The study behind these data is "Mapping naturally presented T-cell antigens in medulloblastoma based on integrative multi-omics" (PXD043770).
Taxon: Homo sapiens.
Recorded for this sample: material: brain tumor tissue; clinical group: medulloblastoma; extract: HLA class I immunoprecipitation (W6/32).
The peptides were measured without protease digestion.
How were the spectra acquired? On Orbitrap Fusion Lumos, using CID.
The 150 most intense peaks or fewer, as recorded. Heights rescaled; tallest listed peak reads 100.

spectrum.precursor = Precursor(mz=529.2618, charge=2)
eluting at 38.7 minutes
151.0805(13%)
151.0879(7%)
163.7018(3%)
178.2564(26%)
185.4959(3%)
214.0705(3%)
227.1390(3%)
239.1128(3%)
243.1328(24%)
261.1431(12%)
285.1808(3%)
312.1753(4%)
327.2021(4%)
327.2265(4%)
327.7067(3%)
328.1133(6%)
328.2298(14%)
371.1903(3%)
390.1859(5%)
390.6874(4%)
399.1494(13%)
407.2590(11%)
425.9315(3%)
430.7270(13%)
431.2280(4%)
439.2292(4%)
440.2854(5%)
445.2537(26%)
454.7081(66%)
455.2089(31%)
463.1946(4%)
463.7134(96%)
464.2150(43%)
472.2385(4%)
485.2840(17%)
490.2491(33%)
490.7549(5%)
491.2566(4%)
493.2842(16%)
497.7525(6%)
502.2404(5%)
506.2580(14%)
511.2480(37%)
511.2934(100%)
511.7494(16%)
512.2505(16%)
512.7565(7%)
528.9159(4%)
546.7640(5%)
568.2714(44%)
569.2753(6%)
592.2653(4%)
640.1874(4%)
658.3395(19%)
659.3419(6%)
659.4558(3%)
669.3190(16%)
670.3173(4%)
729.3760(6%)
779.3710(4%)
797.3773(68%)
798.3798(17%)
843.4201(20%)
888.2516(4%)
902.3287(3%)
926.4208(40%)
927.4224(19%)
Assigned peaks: 239.1128 (b2), 243.1328 (y2-H2O), 261.1431 (y2), 371.1903 (y3-H2O), 390.1859 (b7-H2O²⁺), 390.6874 (b7-H2O²⁺+i), 439.2292 (b4), 454.7081 (b8-H2O²⁺), 455.2089 (b8-H2O²⁺+i), 463.7134 (b8²⁺), 464.2150 (b8²⁺+i), 472.2385 (y4-H2O), 490.2491 (y4), 491.2566 (y4+i), 568.2714 (b5), 569.2753 (b5+i), 669.3190 (b6), 670.3173 (b6+i), 779.3710 (b7-H2O), 797.3773 (b7), 798.3798 (b7+i), 926.4208 (b8), 927.4224 (b8+i)
Peptide: THSLETQEL
Posterior probability: 99%
Other candidates: n/a
Theoretical neutral mass: 1056.5088 Da; Precursor mass error: +0.3 ppm; Bond coverage: 6 of 8; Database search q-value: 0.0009; Protein: Zinc finger protein 507 (ZNF507, Q8TCN5); Neutral mass: 1056.509 Da; Residues the ladder does not order: T1-H2, S3-L4